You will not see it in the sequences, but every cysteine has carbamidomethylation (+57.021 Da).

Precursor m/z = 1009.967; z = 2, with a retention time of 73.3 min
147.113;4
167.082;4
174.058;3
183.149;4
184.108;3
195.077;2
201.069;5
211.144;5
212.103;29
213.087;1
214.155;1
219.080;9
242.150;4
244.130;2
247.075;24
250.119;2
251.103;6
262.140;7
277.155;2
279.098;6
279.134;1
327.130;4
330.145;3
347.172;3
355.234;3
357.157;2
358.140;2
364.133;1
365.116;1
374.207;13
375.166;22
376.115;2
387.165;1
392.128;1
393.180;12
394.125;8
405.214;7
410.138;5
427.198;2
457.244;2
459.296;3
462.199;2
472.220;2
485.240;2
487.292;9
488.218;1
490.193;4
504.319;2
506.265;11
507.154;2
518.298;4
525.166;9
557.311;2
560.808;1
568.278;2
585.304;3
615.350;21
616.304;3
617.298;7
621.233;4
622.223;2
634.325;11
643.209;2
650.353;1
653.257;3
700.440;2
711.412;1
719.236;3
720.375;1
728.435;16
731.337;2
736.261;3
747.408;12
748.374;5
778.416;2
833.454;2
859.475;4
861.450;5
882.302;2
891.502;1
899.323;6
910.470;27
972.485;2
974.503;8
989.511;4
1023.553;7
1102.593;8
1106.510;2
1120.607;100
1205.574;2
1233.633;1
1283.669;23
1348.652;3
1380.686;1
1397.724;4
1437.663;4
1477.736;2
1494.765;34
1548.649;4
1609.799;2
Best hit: MDYDPNYPIYLQIMDK, probability 99%
Modified residues: none; Chemical formula: C92H135N19O28S2; Backbone bonds with an ion: 14 of 15; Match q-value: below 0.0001; Neutral mass: 2017.919 Da; Order not shown by the fragments: M1-D2
What each peak is: [(147.11, "y1"), (262.14, "y2"), (393.18, "y3"), (506.27, "y4"), (634.33, "y5"), (747.41, "y6"), (910.47, "y7"), (1023.55, "y8"), (1120.61, "y9"), (560.81, "y9^2+"), (1283.67, "y10"), (1397.72, "y11"), (1494.77, "y12"), (1609.80, "y13"), (247.08, "b2"), (410.14, "b3"), (525.17, "b4"), (622.22, "b5"), (736.26, "b6"), (899.32, "b7"), (244.13, "y2-H2O"), (375.17, "y3-H2O"), (617.30, "y5-NH3"), (1102.59, "y9-H2O"), (1380.69, "y11-NH3"), (1477.74, "y12-NH3"), (392.13, "b3-H2O"), (507.15, "b4-H2O"), (719.24, "b6-NH3"), (882.30, "b7-NH3"), (219.08, "a2"), (183.15, "int(PI-CO)"), (184.11, "int(PN-CO)"), (211.14, "int(PI)"), (212.10, "int(PN)"), (213.09, "int(DP)"), (214.16, "int(LQ-CO)"), (242.15, "int(LQ)"), (251.10, "int(DY-CO)"), (277.16, "int(IY)"), (279.10, "int(DY)"), (327.13, "int(DPN)"), (355.23, "int(LQI)"), (374.21, "int(YPI)"), (394.13, "int(DYD)"), (405.21, "int(YLQ)"), (472.22, "int(PNYP)"), (487.29, "int(PIYL)"), (488.22, "int(QIMD)"), (490.19, "int(YDPN)"), (518.30, "int(IYLQ)"), (585.30, "int(PNYPI)"), (615.35, "int(PIYLQ)"), (728.44, "int(PIYLQI)")]

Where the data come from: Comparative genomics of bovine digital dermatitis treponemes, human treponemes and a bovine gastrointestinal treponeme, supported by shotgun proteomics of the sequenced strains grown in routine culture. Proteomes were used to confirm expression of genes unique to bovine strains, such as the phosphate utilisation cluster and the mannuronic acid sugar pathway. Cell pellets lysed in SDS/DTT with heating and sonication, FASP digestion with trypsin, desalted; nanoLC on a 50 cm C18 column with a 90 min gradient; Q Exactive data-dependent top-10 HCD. Conditions of this sample: organism: Treponema phagedenis; material: cell pellet. Proteins were digested with trypsin. The mass spectrometer was Q Exactive.